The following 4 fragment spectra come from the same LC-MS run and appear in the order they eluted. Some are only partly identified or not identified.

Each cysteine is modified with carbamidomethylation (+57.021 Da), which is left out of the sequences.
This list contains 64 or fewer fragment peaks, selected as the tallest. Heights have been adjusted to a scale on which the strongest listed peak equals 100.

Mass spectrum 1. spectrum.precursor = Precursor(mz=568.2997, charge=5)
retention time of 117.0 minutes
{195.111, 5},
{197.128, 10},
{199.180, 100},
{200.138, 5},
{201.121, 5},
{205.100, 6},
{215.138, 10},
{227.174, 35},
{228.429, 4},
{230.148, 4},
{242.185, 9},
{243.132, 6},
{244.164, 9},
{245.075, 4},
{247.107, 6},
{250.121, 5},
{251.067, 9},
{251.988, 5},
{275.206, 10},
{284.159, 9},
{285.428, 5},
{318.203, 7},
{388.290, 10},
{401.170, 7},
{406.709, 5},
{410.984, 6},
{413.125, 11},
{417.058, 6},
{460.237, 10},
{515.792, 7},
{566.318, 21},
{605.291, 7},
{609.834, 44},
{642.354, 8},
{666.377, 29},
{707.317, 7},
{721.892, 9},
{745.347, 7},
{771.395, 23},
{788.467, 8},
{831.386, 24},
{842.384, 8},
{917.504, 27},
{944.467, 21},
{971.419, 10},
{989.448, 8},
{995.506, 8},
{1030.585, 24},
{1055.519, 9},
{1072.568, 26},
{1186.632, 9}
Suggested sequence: LLEGEDVKTTEYQLSTLEERDIKK
How sure: 0.90
Calculated mass: 2836.4706 Da
Fragment annotation:
- 197.128: internal TL-H2O
- 199.180: a2
- 201.121: internal LS
- 215.138: internal TL
- 227.174: b2
- 230.148: internal KT
- 242.185: internal IK
- 243.132: internal LE
- 245.075: internal ED
- 275.206: y2
- 388.290: y3
- 460.237: internal KTTE
- 515.792: y8++
- 566.318: y9++
- 609.834: y10++
- 666.377: y11++
- 721.892: y12-NH3++
- 745.347: b13-NH3++
- 788.467: y6
- 917.504: y7
- 1030.585: y8

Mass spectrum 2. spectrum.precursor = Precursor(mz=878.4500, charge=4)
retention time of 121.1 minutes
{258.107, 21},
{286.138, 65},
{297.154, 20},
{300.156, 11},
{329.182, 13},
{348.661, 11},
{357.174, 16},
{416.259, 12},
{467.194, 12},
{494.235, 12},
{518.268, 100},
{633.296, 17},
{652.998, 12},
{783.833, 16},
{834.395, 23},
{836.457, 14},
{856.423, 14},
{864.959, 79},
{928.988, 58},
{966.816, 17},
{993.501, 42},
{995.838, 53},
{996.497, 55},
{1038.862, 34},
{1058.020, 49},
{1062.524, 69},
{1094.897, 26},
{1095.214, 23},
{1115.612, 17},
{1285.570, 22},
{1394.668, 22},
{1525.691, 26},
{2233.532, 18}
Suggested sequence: LDPAQSASRENLLEEQGSIALRQEQIDNQTR as its M+1 isotope
How sure: 0.85
Close rivals: anything else (confidence 0.15)
Calculated mass: 3508.7506 Da
Fragment annotation:
- 258.107: internal EQ
- 297.154: internal PAQ
- 329.182: internal GSIA
- 357.174: internal ENL
- 518.268: y4
- 633.296: y5
- 836.457: y14++
- 856.423: y7-H2O
- 864.959: y15++
- 928.988: y16++
- 966.816: y25+++
- 993.501: y17++
- 995.838: y26+++
- 1058.020: y18++

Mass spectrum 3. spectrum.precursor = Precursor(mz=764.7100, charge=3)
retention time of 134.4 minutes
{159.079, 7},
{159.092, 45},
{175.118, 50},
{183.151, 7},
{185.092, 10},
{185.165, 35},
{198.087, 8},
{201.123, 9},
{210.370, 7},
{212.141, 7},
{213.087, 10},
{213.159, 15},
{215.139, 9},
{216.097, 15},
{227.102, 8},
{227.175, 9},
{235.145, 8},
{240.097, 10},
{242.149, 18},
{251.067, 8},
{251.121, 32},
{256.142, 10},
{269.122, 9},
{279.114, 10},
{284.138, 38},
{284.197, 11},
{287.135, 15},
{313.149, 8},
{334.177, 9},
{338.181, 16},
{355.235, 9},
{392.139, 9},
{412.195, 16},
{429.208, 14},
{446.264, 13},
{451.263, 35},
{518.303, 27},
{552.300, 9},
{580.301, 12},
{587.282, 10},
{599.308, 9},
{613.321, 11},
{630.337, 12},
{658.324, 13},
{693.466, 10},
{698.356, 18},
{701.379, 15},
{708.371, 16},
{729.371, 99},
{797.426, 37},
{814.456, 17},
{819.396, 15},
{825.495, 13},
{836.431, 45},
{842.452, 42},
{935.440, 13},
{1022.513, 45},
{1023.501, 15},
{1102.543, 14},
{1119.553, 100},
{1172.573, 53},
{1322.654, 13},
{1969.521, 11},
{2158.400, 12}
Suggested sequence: IREGMAALQSDPWQQELYR as its M+1 isotope
How sure: 0.90
Calculated mass: 2290.1165 Da
Fragment annotation:
- 159.092: immonium W
- 175.118: y1
- 185.092: internal DP-CO
- 198.087: internal QS-H2O
- 213.087: internal DP
- 216.097: internal QS
- 242.149: internal LQ
- 256.142: internal PW-CO
- 284.138: internal PW
- 338.181: y2
- 412.195: internal PWQ
- 451.263: y3
- 580.301: y4
- 630.337: a6
- 658.324: b6
- 701.379: a7
- 708.371: y5
- 729.371: b7
- 814.456: a8
- 819.396: y6-NH3
- 836.431: y6
- 842.452: b8
- 1022.513: y7
- 1102.543: y8-NH3
- 1119.553: y8
- 1172.573: b11

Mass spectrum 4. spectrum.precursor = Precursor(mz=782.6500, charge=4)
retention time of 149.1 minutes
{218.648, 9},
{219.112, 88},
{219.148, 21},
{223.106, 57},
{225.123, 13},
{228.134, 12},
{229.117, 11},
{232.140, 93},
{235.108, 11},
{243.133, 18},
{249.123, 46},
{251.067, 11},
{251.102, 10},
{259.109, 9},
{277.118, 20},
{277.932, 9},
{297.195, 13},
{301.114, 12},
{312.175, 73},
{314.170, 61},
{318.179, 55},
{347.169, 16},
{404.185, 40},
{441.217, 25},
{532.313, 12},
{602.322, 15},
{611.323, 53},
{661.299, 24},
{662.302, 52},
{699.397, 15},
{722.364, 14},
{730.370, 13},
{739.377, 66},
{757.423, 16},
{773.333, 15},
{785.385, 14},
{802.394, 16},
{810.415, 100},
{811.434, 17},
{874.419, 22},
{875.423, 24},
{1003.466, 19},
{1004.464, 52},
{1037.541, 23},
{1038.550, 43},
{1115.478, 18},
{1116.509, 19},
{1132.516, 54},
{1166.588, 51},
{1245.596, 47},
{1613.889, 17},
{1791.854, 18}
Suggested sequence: ALEFVQ[Deamidated]TESQKDLEITKENLAQAVEHR
How sure: 0.45
Close rivals: ALEFVQTESQ[Deamidated]KDLEITKENLAQAVEHR (confidence 0.35); ALEFVQTESQKDLEITKENLAQAVEHR as its M+1 isotope (confidence 0.10)
Fragment annotation, assuming the first:
- 312.175: y2
- 314.170: b3
- 441.217: y3
- 611.323: y5
- 739.377: y6
- 810.415: y7
- 1037.541: y9
- 1116.509: b10-H2O
- 1166.588: y10
- 1245.596: b11-NH3

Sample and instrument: Sample: Homo sapiens. Sample conditions: material: colon mucosa biopsy (sigmoid); clinical group: ulcerative colitis (non-inflamed tissue); method: nanoLC C18, Q Exactive Plus, positive DDA, label-free. Protease for the digest: trypsin. Ions fragmented via HCD.